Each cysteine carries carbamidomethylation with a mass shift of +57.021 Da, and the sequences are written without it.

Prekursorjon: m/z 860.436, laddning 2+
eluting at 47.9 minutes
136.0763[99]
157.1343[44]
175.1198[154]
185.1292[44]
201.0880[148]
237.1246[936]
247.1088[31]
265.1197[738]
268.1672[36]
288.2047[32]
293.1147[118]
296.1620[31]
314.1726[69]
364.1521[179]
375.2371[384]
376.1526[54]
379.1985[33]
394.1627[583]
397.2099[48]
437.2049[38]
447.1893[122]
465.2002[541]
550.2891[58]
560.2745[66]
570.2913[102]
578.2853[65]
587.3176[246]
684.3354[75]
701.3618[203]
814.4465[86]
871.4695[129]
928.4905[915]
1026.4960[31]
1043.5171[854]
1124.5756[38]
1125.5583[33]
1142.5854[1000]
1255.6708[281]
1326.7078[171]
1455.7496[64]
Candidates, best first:
1. TYEAIVDGGINPDSLR: 0.99
Molecular formula: C74H118N20O27
Monoisotopic mass: 1718.8475 Da
Intensity explained: 99%
Bonds covered: 13 of 15
Protein: Fatty acid synthase (FASN, P49327)
Protein positions: 86-101
Explained peaks:
175.12  y1
288.20  y2
375.24  y3
587.32  y5
701.36  y6
814.45  y7
871.47  y8
928.49  y9
1043.52  y10
1142.59  y11
1255.67  y12
1326.71  y13
1455.75  y14
265.12  b2
394.16  b3
465.20  b4
578.29  b5
570.29  y5-NH3
684.34  y6-NH3
1026.50  y10-NH3
1124.58  y11-H2O
1125.56  y11-NH3
247.11  b2-H2O
376.15  b3-H2O
447.19  b4-H2O
560.27  b5-H2O
237.12  a2
437.20  a4
550.29  a5
157.13  int(AI-CO)
185.13  int(AI)
201.09  int(EA)
293.11  int(YE)
296.16  int(EAI-H2O)
314.17  int(EAI)
364.15  int(YEA)
136.08  Y immonium

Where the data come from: Sample: Homo sapiens. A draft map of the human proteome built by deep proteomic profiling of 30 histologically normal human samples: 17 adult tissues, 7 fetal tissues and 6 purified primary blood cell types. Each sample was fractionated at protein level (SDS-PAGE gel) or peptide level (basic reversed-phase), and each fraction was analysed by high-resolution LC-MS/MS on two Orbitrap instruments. Fragmentation | HCD.